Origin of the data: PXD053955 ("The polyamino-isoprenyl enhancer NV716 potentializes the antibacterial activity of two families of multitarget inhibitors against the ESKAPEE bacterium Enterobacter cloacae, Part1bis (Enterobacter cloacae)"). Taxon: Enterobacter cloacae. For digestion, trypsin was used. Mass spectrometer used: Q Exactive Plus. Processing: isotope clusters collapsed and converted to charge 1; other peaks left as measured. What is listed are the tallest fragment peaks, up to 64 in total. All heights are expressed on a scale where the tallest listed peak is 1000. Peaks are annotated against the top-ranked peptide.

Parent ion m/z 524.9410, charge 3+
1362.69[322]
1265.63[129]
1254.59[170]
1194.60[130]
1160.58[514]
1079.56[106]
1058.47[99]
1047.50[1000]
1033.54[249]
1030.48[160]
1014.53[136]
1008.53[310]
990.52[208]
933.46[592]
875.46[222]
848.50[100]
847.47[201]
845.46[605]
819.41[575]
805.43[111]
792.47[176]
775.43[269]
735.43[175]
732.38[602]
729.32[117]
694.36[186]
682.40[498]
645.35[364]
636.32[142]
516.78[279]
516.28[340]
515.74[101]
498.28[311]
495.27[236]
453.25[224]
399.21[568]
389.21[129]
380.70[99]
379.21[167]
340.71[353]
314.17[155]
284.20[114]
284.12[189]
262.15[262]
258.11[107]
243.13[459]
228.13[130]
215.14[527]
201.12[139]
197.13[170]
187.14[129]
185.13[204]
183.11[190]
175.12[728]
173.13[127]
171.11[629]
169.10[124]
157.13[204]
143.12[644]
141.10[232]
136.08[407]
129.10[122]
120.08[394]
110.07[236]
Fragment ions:
| m/z | ion |
|---|---|
| 175.12 | y1 +R |
| 262.15 | y2 +S |
| 399.21 | y3 +H |
| 498.28 | y4 +V |
| 645.35 | y5 +F |
| 732.38 | y6 +S |
| 819.41 | y7 +S |
| 933.46 | y8 +N |
| 1047.50 | y9 +N |
| 1160.58 | y10 +I |
| 171.11 | b2 +VA |
| 284.20 | b3 +L |
| 314.17 | y5-H2O^2+ |
| 1030.48 | y9-NH3 |
| 515.74 | y9-NH3^2+ |
| 636.32 | y11-H2O^2+ |
| 143.12 | a2 |
| 157.13 | internal-AL-CO |
| 185.13 | internal-AL |
| 215.14 | internal-LE-CO |
| 228.13 | internal-IN |
| 243.13 | internal-LE |
| 110.07 | imm. H |
| 120.08 | imm. F |
Proposed peptides:
* VALEINNSSFVHSR - high
Modified residues: none
Calculated mass: 1571.8056 Da
Error: -2.8 ppm
Share of listed intensity explained: 54%
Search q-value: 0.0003
Precursor neutral mass: 1571.801 Da
Stretches of unproven order: V1-A2